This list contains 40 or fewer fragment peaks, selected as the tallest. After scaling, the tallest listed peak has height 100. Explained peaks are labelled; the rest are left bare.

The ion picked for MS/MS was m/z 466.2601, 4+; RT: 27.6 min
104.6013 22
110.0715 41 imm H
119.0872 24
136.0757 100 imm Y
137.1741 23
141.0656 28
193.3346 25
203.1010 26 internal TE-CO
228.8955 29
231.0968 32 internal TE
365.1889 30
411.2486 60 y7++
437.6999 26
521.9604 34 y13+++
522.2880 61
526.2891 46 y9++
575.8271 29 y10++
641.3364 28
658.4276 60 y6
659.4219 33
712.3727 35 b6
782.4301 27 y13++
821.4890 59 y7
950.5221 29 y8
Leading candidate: ANIHYLVTEYGKVNLK
How sure: 0.90
Modifications: none; Elemental formula: C86H136N22O24; Explained intensity: 64%; Source protein: Butyryl-CoA:acetate CoA-transferase (CPZ25_020360, A0A4P9CD14); Protein's organism: Eubacterium maltosivorans; Residues whose order the peaks leave open: A1-I3, H4-L6, G11-K16

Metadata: Species: Eubacterium maltosivorans. Proteins were proteolysed with trypsin. Fragmentation by HCD; spectra measured on Orbitrap Exploris 480.